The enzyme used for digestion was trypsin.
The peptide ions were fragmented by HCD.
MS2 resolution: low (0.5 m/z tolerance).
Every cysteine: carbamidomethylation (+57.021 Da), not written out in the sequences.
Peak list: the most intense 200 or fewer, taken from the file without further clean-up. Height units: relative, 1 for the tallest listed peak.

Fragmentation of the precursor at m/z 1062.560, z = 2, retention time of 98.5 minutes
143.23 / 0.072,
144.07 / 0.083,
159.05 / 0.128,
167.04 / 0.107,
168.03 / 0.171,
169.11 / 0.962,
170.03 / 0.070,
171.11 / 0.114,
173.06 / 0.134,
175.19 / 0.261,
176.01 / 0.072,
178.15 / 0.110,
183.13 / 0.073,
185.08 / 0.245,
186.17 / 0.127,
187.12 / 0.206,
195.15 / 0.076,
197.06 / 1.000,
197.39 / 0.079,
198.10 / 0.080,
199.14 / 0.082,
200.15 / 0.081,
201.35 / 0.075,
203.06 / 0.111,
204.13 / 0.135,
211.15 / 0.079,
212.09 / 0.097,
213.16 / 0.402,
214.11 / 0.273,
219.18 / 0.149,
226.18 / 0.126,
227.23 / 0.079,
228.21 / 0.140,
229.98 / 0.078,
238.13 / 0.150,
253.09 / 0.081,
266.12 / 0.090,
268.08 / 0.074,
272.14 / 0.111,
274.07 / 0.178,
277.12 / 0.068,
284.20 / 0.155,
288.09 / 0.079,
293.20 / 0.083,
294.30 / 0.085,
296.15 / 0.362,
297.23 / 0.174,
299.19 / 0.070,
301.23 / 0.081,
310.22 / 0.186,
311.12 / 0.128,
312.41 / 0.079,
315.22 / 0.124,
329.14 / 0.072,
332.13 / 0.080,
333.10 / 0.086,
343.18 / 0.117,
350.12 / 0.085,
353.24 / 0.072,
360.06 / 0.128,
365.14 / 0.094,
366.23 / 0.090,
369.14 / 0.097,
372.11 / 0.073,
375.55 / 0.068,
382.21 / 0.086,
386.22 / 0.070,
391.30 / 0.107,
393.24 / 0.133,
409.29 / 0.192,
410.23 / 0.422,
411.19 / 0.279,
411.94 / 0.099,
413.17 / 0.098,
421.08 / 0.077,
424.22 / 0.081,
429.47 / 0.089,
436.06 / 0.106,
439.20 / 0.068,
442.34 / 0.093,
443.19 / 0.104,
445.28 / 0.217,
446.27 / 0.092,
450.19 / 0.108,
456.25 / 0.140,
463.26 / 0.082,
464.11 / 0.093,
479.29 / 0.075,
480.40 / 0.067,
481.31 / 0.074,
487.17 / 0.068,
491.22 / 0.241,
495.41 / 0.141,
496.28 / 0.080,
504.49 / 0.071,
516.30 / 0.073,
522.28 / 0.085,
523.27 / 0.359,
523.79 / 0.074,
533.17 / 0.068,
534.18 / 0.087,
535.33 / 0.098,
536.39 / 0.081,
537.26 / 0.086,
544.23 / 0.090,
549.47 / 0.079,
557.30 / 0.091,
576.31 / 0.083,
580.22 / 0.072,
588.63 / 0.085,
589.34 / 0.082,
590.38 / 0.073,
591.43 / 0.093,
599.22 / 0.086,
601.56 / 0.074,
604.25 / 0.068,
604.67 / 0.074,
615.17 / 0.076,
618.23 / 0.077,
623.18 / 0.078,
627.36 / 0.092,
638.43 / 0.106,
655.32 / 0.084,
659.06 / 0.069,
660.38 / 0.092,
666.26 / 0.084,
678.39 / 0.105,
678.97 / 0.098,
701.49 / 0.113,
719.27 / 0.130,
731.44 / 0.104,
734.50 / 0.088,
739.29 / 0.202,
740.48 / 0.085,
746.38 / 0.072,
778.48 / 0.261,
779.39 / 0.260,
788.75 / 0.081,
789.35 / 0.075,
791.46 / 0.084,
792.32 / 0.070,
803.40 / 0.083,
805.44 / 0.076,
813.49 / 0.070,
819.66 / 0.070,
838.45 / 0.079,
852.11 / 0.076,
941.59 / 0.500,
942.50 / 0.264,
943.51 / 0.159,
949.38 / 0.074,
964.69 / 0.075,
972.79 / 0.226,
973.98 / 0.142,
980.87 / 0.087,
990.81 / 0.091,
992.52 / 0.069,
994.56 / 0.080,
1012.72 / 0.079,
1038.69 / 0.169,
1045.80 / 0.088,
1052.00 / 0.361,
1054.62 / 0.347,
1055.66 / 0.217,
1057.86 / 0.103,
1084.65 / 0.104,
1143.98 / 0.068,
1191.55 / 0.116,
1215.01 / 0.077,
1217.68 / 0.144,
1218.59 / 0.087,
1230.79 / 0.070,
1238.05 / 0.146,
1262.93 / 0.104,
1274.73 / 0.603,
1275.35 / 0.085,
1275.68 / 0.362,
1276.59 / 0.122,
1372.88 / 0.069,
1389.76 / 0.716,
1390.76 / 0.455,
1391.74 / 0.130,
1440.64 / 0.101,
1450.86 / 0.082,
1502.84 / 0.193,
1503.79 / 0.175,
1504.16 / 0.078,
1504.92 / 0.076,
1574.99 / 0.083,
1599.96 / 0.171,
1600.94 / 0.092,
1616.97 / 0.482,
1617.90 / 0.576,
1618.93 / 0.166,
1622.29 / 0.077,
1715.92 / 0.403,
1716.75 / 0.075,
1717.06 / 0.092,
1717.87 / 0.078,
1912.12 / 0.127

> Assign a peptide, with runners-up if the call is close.
VLPVVNIDGYIYTWTTNR
Confidence: 99%

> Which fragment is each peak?
y11 1389.76, y10 1274.73, y13 M+1 1617.90, y7 941.59, y13 1616.97, y11 M+1 1390.76, y14 1715.92, b2 213.16, y8 1054.62, y7 M+1 942.50, y6 778.48, y1 175.19, y4 491.22, y8 M+1 1055.66, y12 1502.84, b4 409.29, b3 310.22, y12 M+1 1503.79, y9 1217.68, Imm-W 159.05, y16 1912.12, b4-H2O 391.30, y5-NH3 660.38, y9 M+1 1218.59, b2-H2O 195.15, y14 M+1 1716.75